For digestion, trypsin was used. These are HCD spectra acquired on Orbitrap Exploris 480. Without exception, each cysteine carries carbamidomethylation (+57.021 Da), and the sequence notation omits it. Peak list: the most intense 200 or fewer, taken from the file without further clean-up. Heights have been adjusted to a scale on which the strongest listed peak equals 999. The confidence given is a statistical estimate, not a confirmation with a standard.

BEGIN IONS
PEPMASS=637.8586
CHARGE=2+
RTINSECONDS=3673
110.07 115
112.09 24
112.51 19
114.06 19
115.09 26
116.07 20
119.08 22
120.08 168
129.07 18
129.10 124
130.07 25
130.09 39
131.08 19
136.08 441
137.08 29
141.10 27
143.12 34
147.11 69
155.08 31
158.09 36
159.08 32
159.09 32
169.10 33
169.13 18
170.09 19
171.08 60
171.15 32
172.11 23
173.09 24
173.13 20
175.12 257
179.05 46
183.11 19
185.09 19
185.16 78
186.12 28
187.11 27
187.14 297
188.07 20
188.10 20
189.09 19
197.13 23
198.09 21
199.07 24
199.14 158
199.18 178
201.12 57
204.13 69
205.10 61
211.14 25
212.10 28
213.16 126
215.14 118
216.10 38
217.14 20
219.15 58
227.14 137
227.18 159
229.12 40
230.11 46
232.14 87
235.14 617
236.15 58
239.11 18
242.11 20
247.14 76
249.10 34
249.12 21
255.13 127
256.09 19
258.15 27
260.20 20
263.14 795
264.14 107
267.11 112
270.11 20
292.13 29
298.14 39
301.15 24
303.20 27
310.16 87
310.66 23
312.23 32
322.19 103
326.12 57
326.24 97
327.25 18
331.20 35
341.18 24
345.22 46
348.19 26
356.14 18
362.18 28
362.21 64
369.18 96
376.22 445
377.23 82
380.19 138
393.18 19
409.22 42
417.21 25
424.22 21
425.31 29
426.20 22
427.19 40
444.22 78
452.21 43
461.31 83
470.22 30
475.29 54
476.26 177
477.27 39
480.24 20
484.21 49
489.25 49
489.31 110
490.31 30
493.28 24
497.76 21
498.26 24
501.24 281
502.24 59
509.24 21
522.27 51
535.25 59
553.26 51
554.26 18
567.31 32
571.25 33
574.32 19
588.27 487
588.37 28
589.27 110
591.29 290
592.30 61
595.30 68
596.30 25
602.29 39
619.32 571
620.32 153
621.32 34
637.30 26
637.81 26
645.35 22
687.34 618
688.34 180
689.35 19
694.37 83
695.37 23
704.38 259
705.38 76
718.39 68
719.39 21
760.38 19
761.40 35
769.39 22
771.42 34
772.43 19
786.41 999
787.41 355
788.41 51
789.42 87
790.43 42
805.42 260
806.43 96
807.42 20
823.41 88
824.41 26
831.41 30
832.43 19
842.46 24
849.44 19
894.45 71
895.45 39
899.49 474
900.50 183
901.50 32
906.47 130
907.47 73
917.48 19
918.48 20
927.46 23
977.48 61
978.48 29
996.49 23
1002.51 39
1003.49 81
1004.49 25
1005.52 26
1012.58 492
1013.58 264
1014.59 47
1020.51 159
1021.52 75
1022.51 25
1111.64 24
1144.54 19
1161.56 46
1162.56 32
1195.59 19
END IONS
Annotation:
ion	m/z
y1 +R	175.12
y4 +PGD	444.22
y5 +G	501.24
y6 +S	588.27
y7 +V	687.34
y8 +V	786.41
y9 +I	899.49
y10 +L	1012.58
y11 +V	1111.64
b2 +YV	263.14
b3 +L	376.22
b4 +I	489.31
b5 +V	588.37
y1-17	158.09
y4-17	427.19
y5-17	484.21
y6-17	571.25
y8-17	769.39
a2	235.14
a4	461.31
internal GP	155.08
internal VS-18	169.10
internal VV-28	171.15
internal VL-28	185.16
internal VS	187.11
internal VV	199.14
internal LI-28	199.18
internal GPG	212.10
internal VL	213.16
internal LI	227.18
internal SGP	242.11
internal PGD	270.11
internal IVV	312.23
internal VLI	326.24
internal VSGP	341.18
internal VLIV	425.31
imm. R-17	112.09
imm. Y	136.08
imm. Y isotope	137.08
a2 isotope	236.15
b2 isotope	264.14
internal VLI isotope	327.25
b3 isotope	377.23
b4 isotope	490.31
y5 isotope	502.24
y6 isotope	589.27
y7 isotope	688.34
y7 2nd isotope	689.35
y8 isotope	787.41
y8 2nd isotope	788.41
y9 isotope	900.50
y9 2nd isotope	901.50
y10 isotope	1013.58
y10 2nd isotope	1014.59
Candidate sequences: {"YVLIVVSGPGDR": "very high, 99%"}
Modifications: none
Calculated mass: 1273.7030 Da
Backbone bonds with an ion: 9 of 11
Looks chimeric with: GTIHWVEATQAVPAEFR [z=3] - b2 159.08, y2 322.19, b4 409.22, y4 522.27, b5 595.30, y5 619.32, b6 694.37, y6 718.39, y7 789.42, b7 823.41, b8 894.45, y8 917.48